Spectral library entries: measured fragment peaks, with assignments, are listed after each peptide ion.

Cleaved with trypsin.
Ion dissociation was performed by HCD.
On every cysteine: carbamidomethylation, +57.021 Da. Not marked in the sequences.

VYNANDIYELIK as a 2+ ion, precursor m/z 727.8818
157.134	357	?
159.093	134	?
184.328	123	?
187.145	198	?
199.181	199	?
201.087	144	?
202.083	235	?
215.140	154	?
227.066	120	?
235.114	208	?
235.145	999	a2
260.197	205	y2
260.484	119	?
263.140	246	b2
276.136	184	?
278.114	275	?
285.120	142	?
303.129	157	?
365.146	144	?
373.283	127	y3
410.570	116	?
419.233	144	?
573.258	136	?
665.377	285	y5
739.411	410	?
752.358	154	?
810.445	408	?
880.455	203	?
893.503	155	y7
980.554	293	?
993.540	266	?
1006.563	307	?
1007.549	347	y8
1028.492	153	?
1078.566	315	y9
1095.581	257	?
1153.616	139	?
1182.617	342	?
1192.616	347	y10
1205.605	161	?
1272.592	181	?
1311.684	167	?
Conf.: very high, 99%

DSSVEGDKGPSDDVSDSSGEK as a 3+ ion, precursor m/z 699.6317
156.744	140	?
159.113	430	internal SV-CO
175.072	615	a2
185.056	361	b2-H2O
187.108	296	internal SV
203.066	447	b2
219.340	158	?
244.130	170	internal DK
254.077	621	?
255.615	165	?
272.089	995	b3-H2O
290.098	373	b3
325.156	150	?
335.253	134	?
358.912	226	?
360.906	334	?
371.158	350	b4-H2O
420.209	199	y4
507.240	554	y5
622.276	165	y6
704.320	214	y14²⁺
704.810	201	?
709.303	943	y7
790.344	611	y16²⁺
808.363	302	y8
829.855	155	?
845.856	518	y17-H2O²⁺
846.356	598	y17-NH3²⁺
854.866	999	y17²⁺
904.402	316	y18²⁺
904.891	235	?
923.397	219	y9
948.909	198	?
996.498	170	?
1197.929	153	?
1222.510	555	y12
1279.537	648	y13
1281.490	211	?
1844.135	175	?
Conf.: very high, 99%

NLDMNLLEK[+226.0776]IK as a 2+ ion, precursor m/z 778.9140
155.118	114	?
171.077	67	?
173.129	47	?
183.114	166	?
189.087	46	?
200.140	999	a2
200.163	42	?
204.135	80	?
211.108	140	b2-NH3
217.083	84	?
219.080	36	internal DM-CO
228.135	634	b2
228.162	49	?
233.130	57	?
246.090	37	internal MN
247.075	46	internal DM
260.197	130	y2
284.123	38	?
304.163	69	?
308.125	39	?
310.158	301	?
326.138	62	b3-NH3
343.161	339	b3
359.178	41	internal MNL
361.115	57	internal DMN
440.275	60	?
466.212	53	internal EK[+226.0776]-H2O
468.267	38	internal K[+226.0776]I
474.204	103	b4
476.204	41	?
484.221	77	internal EK[+226.0776]
547.251	42	?
554.193	44	?
571.219	52	b5-NH3
579.300	49	internal LEK[+226.0776]-H2O
597.309	170	internal LEK[+226.0776]
614.370	254	y3
675.887	49	?
684.303	68	b6-NH3
701.332	69	b6
710.391	87	internal LLEK[+226.0776]
725.408	128	y4-H2O
729.380	62	?
738.385	67	?
743.414	376	y4
790.338	62	?
797.385	45	b7-NH3
856.498	542	y5
919.387	47	?
928.490	45	?
969.581	207	y6
985.026	46	?
1032.453	52	?
1066.597	42	y7-NH3
1070.503	36	?
1083.625	287	y7
1085.618	41	?
1214.652	222	?
1215.674	137	?
1312.659	67	y9-NH3
1329.691	398	y9
1350.768	62	?
1374.733	50	?
1457.771	38	?
Conf.: high, 90%

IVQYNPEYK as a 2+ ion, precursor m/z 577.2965
120.081	290	?
129.102	223	y1-H2O
130.087	155	y1-NH3
136.076	117	immonium Y
138.067	43	?
147.113	346	y1
155.082	81	?
185.165	999	a2
212.103	44	internal NP
213.160	265	b2
225.099	103	?
227.103	121	internal PE
228.134	95	internal VQ
246.182	54	?
247.109	69	?
249.124	188	?
254.151	62	?
264.108	161	?
277.119	117	?
282.121	355	?
292.131	64	internal QY
303.204	65	?
310.177	273	y2
341.152	83	?
341.219	78	b3
351.142	80	?
369.152	165	?
389.144	104	?
390.163	73	internal PEY
393.211	120	?
400.256	593	?
422.212	41	?
450.211	129	?
462.216	210	y7-H2O²⁺
495.774	125	?
501.317	66	?
504.779	241	?
513.341	201	?
536.272	632	y4
567.800	142	?
602.363	65	?
609.299	40	?
614.257	50	?
615.253	40	?
622.262	49	?
640.267	134	?
650.319	162	y5
685.390	245	?
725.367	44	?
735.347	59	?
753.355	150	?
784.458	233	?
785.439	117	?
813.381	341	y6
814.375	117	?
859.469	39	?
871.490	460	?
877.481	192	?
907.428	90	?
923.429	120	y7-H2O
924.412	378	y7-NH3
941.438	400	y7
1006.507	74	?
1040.505	133	y8
Conf.: high, 90%

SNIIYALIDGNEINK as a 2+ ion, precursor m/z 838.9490
159.093	94	?
171.077	76	?
173.128	73	?
175.119	92	?
187.109	79	?
202.083	999	b2
212.104	105	?
226.122	62	?
227.992	75	?
228.135	97	internal NI
229.499	84	?
233.165	146	?
244.097	79	?
258.109	85	?
261.158	214	y2
277.156	65	internal IY
287.174	134	a3
302.115	66	?
315.167	727	b3
348.191	108	internal IYA
351.573	63	?
379.209	119	?
416.143	80	internal DGNE
428.254	89	b4
461.274	84	internal IIYA
489.427	68	?
538.234	64	?
550.295	96	?
645.332	92	b6-NH3
662.351	109	b6
674.348	213	y6
708.336	177	?
789.376	319	y7
902.466	259	y8
1015.534	187	y9
1018.504	83	?
1029.599	87	?
1086.575	257	y10
1249.644	324	y11
1362.707	116	y12
Conf.: very high, 99%